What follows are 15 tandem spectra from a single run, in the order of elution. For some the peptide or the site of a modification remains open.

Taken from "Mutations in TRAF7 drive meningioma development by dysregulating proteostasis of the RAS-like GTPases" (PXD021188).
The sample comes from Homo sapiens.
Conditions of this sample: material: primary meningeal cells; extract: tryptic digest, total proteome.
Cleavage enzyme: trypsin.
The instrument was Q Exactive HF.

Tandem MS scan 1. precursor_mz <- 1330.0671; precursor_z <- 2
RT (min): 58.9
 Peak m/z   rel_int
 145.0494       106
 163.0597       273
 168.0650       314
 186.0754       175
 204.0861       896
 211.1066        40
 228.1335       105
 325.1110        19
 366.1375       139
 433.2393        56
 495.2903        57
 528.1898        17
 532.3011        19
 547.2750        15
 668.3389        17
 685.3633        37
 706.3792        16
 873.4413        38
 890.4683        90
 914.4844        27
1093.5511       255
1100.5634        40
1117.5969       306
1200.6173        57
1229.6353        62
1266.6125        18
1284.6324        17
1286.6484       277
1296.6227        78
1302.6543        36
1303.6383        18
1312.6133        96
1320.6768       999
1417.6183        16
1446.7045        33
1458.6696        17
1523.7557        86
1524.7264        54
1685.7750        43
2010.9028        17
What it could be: no peptide assigned

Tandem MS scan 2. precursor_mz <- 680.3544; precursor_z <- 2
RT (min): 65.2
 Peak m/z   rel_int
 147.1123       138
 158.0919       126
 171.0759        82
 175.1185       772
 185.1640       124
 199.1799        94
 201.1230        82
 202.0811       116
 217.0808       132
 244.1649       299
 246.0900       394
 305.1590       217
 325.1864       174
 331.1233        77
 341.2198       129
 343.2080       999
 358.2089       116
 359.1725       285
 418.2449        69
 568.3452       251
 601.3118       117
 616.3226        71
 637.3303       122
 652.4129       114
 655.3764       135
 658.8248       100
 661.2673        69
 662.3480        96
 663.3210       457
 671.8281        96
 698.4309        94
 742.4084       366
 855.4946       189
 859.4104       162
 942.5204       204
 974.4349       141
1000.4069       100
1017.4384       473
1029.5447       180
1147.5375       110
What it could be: unidentified

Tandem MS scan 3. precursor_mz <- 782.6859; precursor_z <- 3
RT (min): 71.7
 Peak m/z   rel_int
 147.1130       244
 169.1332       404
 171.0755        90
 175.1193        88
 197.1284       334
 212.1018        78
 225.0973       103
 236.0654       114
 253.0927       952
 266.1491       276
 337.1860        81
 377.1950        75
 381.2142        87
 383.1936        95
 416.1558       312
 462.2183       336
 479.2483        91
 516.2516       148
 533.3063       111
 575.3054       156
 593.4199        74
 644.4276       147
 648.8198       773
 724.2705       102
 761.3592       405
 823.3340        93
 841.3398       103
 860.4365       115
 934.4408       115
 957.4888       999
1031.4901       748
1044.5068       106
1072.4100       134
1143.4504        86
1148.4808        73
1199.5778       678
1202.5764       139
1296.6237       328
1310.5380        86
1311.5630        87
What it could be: none found

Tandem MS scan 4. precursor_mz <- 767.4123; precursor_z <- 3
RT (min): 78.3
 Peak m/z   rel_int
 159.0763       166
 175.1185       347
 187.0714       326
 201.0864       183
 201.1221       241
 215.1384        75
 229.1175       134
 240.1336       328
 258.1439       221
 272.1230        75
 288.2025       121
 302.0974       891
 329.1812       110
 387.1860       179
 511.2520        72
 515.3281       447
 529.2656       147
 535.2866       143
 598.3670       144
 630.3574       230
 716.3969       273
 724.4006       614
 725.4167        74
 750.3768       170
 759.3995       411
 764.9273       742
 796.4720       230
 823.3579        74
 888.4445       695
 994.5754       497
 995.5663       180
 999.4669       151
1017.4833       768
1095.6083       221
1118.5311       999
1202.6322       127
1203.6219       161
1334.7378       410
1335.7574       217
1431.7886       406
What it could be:
- GSLAEAVGSPPPAATPTPTPPTRK	90%
Modified residues: none
Molecular formula: C101H166N28O33
Intensity explained: 33%
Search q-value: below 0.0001
From protein: Epsin-1 (EPN1, Q9Y6I3)
Matched peaks: 240.1336 b3-H2O; 258.1439 b3; 272.1230 AEA internal; 329.1812 b4; 511.2520 b6-H2O; 529.2656 b6; 535.2866 PPPAAT internal; 598.3670 y5; 716.3969 y14^2; 764.9273 y15^2; 796.4720 y7; 994.5754 y9; 1095.6083 y10; 1334.7378 y13; 1431.7886 y14

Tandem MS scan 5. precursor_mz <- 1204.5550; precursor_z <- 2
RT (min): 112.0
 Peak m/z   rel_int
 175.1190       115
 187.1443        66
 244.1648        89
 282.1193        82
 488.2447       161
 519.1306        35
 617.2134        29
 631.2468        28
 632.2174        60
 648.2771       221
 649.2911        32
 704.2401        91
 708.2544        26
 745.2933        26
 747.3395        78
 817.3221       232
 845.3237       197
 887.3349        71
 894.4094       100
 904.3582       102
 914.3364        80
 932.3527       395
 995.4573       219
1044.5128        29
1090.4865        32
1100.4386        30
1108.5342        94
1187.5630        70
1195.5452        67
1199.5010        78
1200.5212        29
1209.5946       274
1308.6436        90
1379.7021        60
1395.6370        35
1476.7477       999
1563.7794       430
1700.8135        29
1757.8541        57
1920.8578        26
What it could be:
- LDFC[+57.0215]DGHSPAVTITFVC[+57.0215]PSER	99%
Modified residues: carbamidomethylation on C4 and carbamidomethylation on C17
Molecular formula: C104H158N28O34S2
Intensity explained: 87%
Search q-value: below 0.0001
From protein: Cation-independent mannose-6-phosphate receptor (IGF2R, P11717)
Matched peaks: 175.1190 y1; 282.1193 GHS internal; 488.2447 y4; 631.2468 y5-NH3; 648.2771 y5; 708.2544 b6; 747.3395 y6; 817.3221 a7; 845.3237 b7; 894.4094 y7; 904.3582 a8; 914.3364 b8-H2O; 932.3527 b8; 995.4573 y8; 1090.4865 y19^2; 1100.4386 b10; 1108.5342 y9; 1195.5452 prec-H2O^2; 1199.5010 b11; 1209.5946 y10; 1308.6436 y11; 1379.7021 y12; 1395.6370 b13-H2O; 1476.7477 y13; 1563.7794 y14; 1700.8135 y15; 1757.8541 y16; 1920.8578 b17

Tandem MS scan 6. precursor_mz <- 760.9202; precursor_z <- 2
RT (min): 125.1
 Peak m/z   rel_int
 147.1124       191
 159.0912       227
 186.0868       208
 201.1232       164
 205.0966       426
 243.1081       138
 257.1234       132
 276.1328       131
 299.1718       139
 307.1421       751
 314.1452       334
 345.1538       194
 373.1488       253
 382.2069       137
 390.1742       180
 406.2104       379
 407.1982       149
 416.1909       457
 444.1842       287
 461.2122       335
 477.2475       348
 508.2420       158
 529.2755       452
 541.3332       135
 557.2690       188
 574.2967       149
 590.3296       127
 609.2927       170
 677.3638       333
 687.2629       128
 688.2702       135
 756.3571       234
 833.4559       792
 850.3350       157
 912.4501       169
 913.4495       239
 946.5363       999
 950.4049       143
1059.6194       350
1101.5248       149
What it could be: unknown

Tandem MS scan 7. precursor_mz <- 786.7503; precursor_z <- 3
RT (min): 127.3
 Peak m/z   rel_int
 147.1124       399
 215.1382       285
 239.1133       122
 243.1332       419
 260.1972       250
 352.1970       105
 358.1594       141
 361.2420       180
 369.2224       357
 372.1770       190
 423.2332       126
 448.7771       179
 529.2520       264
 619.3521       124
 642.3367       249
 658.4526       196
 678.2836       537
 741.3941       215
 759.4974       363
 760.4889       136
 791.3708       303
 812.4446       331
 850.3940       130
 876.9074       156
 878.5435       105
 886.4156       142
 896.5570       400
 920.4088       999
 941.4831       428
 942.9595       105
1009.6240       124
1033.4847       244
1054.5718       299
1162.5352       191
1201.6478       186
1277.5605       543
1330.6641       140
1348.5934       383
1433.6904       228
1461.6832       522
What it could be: unassigned
Several fragments fit a peptide of similar m/z: RYNEDLELEDAIHTAILTLK (3+), giving 147.1124 y1; 260.1972 y2; 361.2420 y3; 658.4526 y6; 678.2836 b5; 759.4974 y7; 791.3708 b6; 896.5570 y8; 920.4088 b7; 1162.5352 b9; 1277.5605 b10; 1348.5934 b11; 1461.6832 b12

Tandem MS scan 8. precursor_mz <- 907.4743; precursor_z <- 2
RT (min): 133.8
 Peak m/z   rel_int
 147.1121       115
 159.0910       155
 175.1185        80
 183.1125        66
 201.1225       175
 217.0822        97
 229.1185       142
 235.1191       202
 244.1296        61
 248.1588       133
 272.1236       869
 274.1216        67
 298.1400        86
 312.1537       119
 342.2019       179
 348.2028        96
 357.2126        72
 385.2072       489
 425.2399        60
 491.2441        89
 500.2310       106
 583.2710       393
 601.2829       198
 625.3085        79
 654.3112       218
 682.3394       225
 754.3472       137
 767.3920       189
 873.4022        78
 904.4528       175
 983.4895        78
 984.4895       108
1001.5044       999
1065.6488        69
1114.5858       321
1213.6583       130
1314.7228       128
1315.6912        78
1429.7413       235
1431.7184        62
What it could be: unassigned

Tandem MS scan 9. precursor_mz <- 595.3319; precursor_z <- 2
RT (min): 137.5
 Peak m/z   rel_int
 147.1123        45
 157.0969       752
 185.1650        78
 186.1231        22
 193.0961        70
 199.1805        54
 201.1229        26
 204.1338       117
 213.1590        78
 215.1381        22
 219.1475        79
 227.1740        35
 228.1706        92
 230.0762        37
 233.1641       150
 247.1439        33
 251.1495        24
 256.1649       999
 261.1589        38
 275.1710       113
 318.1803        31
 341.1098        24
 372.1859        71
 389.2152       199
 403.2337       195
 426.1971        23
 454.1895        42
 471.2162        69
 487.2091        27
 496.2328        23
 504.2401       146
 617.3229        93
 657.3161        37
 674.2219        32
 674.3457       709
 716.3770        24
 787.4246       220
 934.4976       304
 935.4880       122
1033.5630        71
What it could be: no confident match

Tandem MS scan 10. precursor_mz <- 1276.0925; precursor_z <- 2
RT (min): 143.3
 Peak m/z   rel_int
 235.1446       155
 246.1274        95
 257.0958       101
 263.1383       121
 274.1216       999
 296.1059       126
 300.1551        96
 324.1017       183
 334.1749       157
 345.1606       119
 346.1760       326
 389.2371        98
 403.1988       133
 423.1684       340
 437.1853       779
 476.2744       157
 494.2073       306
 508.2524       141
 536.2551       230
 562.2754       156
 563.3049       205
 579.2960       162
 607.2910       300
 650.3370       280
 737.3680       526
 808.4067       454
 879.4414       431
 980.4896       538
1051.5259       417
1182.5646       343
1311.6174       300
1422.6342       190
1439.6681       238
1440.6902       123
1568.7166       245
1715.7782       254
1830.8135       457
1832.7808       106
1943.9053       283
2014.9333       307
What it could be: none found

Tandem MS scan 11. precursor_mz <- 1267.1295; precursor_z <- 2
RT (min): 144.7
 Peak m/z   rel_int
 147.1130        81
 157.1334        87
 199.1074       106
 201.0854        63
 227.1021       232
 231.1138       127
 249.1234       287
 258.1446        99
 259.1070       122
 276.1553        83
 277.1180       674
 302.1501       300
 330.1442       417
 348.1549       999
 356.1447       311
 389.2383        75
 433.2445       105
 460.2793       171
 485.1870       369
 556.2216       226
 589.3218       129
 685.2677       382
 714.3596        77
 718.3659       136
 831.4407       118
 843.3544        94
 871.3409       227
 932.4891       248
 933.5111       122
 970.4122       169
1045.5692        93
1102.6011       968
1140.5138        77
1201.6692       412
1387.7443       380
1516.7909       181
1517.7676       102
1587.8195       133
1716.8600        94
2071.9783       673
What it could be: no peptide assigned

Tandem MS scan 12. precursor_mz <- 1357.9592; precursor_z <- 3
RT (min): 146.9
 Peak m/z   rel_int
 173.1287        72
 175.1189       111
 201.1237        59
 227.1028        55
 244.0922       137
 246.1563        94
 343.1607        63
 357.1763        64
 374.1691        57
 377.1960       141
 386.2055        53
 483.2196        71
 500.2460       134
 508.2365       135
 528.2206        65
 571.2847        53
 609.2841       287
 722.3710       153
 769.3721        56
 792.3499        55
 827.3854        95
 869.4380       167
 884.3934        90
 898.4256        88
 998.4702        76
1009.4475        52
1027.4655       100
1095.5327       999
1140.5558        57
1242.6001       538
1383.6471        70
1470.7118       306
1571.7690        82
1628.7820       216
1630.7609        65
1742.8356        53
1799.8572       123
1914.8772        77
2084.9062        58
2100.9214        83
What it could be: not identified

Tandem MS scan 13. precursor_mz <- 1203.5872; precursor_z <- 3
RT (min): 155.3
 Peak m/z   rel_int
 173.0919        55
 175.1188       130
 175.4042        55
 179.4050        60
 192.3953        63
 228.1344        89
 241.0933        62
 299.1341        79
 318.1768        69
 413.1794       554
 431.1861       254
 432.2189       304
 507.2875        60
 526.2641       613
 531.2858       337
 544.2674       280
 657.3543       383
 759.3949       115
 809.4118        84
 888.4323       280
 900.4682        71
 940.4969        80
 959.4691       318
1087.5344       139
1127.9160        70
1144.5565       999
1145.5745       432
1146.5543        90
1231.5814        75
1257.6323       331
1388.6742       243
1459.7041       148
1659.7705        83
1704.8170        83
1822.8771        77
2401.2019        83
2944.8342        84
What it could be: unidentified

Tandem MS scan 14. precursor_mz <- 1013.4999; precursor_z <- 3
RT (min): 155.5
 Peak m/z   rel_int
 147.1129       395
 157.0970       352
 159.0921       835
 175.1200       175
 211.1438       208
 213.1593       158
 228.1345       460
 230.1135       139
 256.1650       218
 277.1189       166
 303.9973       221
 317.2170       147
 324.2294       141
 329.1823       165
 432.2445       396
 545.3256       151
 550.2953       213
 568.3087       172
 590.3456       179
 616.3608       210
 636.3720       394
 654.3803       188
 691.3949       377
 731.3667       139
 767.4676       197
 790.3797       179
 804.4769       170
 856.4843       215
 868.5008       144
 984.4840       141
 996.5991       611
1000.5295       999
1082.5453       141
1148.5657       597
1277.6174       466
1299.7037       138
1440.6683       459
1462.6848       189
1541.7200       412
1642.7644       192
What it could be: unknown

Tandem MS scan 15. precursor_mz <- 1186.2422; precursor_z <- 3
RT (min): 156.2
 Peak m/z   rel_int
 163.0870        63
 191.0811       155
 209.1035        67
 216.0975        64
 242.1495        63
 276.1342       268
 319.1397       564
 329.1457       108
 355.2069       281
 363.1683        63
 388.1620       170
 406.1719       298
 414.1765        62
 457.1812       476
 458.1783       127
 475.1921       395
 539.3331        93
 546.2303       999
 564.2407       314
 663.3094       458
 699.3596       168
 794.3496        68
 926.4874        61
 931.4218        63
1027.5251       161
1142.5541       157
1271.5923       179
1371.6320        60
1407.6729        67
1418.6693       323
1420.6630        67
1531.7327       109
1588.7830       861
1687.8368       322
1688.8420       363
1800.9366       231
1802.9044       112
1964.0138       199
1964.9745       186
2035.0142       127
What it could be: unidentified